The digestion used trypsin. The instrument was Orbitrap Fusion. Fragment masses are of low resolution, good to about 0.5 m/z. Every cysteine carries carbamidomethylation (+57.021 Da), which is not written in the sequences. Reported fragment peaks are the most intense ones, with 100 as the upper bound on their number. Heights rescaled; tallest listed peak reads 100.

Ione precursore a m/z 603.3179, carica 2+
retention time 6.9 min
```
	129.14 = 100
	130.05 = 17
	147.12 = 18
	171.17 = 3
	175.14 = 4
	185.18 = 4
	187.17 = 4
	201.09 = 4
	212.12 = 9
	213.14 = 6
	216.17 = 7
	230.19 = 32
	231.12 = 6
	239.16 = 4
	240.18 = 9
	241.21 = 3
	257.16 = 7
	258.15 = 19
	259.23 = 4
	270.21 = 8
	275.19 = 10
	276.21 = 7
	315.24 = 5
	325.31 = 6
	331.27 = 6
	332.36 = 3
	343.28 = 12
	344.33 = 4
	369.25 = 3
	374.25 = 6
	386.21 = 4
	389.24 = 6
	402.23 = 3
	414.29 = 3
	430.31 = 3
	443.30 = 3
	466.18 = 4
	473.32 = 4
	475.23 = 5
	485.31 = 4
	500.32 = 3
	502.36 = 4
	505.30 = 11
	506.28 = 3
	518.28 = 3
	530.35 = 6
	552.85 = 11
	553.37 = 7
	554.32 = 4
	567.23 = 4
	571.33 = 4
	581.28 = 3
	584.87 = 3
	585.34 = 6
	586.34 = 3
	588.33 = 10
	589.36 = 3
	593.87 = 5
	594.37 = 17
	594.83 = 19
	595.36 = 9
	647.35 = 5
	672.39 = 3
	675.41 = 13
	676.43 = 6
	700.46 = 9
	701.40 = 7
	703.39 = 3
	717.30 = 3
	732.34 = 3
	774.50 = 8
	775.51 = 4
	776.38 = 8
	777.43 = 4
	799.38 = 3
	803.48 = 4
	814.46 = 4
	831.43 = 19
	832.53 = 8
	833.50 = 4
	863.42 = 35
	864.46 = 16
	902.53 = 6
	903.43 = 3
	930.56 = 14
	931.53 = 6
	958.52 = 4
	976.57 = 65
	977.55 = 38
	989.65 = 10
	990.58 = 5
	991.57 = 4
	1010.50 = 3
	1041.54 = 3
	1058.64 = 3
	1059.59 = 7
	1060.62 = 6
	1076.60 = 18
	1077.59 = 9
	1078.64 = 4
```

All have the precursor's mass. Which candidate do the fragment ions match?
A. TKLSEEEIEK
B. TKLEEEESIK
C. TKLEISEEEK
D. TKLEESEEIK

A
For the b and y ions, the match counts are 17 for A, 10 for B, 13 for C and 12 for D.

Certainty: confident, 99%
What each peak is: 129.14 y1-H2O, 147.12 y1, 212.12 b2-H2O, 230.19 b2, 258.15 y2-H2O, 276.21 y2, 315.24 a3, 325.31 b3-H2O, 343.28 b3, 389.24 y3, 402.23 a4, 430.31 b4, 500.32 y4-H2O, 518.28 y4, 552.85 y9^2, 594.37 precursor-H2O^2, 647.35 y5, 776.38 y6, 777.43 y6 M+1, 799.38 b7-H2O, 863.42 y7, 864.46 y7 M+1, 902.53 a8, 930.56 b8, 931.53 b8 M+1, 958.52 y8-H2O, 976.57 y8, 977.55 y8 M+1, 1041.54 b9-H2O, 1059.59 b9